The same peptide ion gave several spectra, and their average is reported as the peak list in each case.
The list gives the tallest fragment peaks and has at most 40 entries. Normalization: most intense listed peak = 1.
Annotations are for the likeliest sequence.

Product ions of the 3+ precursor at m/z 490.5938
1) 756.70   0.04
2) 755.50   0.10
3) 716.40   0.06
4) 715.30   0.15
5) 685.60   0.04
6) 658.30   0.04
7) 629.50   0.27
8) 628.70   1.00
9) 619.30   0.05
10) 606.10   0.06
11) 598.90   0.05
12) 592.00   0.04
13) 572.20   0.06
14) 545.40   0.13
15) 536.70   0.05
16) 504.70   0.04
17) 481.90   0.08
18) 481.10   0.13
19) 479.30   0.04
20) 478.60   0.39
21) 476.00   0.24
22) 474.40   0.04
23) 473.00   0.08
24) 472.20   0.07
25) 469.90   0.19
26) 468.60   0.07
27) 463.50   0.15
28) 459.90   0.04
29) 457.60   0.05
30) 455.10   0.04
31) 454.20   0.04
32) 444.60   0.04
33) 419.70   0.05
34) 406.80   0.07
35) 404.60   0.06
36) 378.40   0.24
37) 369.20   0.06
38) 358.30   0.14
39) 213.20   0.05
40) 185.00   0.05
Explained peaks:
y5 545.40
y7 755.50
y7(2+) 378.40
y11(2+) 628.70
b6 715.30
b6(2+) 358.30
b7(2+) 406.80
b8(2+) 463.50
b4-18 481.10
b6+i 716.40
ID: DVM(ox)HDTPLTLAIK, probability 0.99
Theoretical neutral mass: 1468.7596 Da
Protein: Glycerophosphocholine phosphodiesterase gde1 (gde1, Q9C104)
Stretches of unproven order: D1-V2, M3-T6, T9-K13

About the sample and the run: Origin (species): Schizosaccharomyces pombe. Ions fragmented via CID. Low-resolution MS/MS; allow 0.5 m/z on fragment masses.